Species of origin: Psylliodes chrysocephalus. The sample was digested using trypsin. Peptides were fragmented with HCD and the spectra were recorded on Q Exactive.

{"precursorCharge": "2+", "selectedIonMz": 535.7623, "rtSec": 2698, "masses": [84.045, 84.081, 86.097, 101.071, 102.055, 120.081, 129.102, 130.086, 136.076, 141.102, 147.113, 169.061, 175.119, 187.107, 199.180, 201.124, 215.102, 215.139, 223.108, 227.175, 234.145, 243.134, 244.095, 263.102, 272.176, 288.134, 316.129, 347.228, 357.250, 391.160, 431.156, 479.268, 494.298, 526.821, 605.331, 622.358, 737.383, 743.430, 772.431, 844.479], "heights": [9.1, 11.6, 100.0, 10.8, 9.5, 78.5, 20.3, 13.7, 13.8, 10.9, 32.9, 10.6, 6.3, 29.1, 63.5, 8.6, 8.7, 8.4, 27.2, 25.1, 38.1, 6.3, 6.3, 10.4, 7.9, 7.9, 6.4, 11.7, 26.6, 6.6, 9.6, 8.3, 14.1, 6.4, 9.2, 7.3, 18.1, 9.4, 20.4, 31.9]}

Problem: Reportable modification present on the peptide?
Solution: None.

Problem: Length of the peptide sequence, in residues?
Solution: 9 residues long.

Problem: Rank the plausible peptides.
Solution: EGFDQFLSK
How sure: 99%

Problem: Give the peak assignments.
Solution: {"immonium L/I": 86.097, "immonium F": 120.081, "y(2)": 234.145, "y(1)": 147.113, "y(1)-H2O": 129.102, "y(6)": 737.383, "y(4)": 494.298, "y(1)-NH3": 130.086, "y(3)": 347.228, "immonium K-NH3": 84.081, "immonium Q": 101.071, "b(2)-H2O": 169.061, "int FD": 263.102, "b(4)-H2O": 431.156, "a(1)": 102.055, "y(5)-NH3": 605.331, "immonium E-H2O": 84.045, "int LS": 201.124, "y(5)": 622.358, "int FDQ": 391.160, "b(3)-H2O": 316.129, "int DQ": 244.095}

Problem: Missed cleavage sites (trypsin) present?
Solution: No.

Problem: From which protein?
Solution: Large ribosomal subunit protein uL23m (PSYICH_LOCUS13482, A0A9P0D2E4), residues 130 to 138.

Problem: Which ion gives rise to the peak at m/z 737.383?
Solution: m/z: 737.383 | Ion: y(6) | Description: the last 6 residues (DQFLSK), charge 1+